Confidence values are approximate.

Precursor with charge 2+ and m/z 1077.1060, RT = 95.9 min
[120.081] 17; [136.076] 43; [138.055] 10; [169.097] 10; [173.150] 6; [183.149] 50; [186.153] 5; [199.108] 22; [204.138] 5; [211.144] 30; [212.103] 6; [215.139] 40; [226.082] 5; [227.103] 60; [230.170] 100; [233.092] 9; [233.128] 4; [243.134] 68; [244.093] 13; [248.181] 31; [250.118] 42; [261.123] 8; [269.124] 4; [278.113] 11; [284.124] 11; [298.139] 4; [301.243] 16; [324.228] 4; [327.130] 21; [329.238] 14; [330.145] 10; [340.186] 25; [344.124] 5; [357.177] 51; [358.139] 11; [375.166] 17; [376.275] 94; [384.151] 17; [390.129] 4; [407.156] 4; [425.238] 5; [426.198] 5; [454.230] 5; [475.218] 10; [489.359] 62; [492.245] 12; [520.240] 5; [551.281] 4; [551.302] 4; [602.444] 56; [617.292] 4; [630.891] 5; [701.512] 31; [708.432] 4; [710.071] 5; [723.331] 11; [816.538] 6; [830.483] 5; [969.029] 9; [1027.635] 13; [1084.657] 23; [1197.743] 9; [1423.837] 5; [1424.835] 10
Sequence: LENYPIPELGPNDVLLK(+229.16)
How sure: 99%
Monoisotopic mass: 2152.1983 Da
Precursor mass error: -0.4 ppm
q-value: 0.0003
Source protein: Sorbitol dehydrogenase (Sord, Q64442)
Location: 22-38
Taxon: Mus musculus
Order not shown by the fragments: L1-E2, P7-E8, P11-N12
Assigned peaks: {"136.076": "immonium Y", "183.149": "internal-PI-CO", "199.108": "internal-PE-CO", "211.144": "internal-PI", "212.103": "internal-PN", "215.139": "a2", "226.082": "internal-EN-H2O", "227.103": "internal-PE", "230.170": "cleaved tag", "233.128": "internal-YP-CO", "243.134": "b2", "244.093": "internal-EN", "250.118": "internal-NY-CO", "261.123": "internal-YP", "269.124": "internal-GPN", "278.113": "internal-NY", "327.130": "internal-PND", "340.186": "internal-IPE", "357.177": "b3", "375.166": "internal-NYP", "376.275": "y1", "384.151": "internal-GPND", "407.156": "internal-ENY", "426.198": "internal-PNDV", "489.359": "y2", "492.245": "a4", "520.240": "b4", "602.444": "y3", "617.292": "b5", "701.512": "y4", "816.538": "y5", "1027.635": "y7", "1084.657": "y8", "1197.743": "y9", "1423.837": "y11"}

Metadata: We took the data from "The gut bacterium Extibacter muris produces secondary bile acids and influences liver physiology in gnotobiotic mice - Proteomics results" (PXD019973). The sample analysed here came from Mus musculus. Conditions of this sample: material: liver. The protease used was trypsin. MS instrument: Q Exactive HF.